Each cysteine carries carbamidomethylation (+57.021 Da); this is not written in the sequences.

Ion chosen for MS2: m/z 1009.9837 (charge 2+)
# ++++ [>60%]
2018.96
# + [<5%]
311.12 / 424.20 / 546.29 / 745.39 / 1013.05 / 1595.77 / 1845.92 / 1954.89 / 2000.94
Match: [+42.0106]-MHLPESLHDLADNETVR
P(correct): 0.60
Alternative assignments: anything else 0.40
Assigned peaks:
311.12: b2
424.20: b3
1595.77: y14
1845.92: y16
2018.96: precursor

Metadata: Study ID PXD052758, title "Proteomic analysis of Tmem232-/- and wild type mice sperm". Taxon: Mus musculus. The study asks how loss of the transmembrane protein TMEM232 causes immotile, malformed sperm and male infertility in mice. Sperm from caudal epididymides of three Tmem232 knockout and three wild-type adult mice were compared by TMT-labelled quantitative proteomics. Experimental condition: material: sperm from caudal epididymis; time: 8 weeks old; multiplexed genotypes: Tmem232 knockout and wild type. Proteins were cut into peptides with trypsin. Mass spectrometer used: timsTOF Pro. Processing: isotope clusters collapsed and converted to charge 1; other peaks left as measured.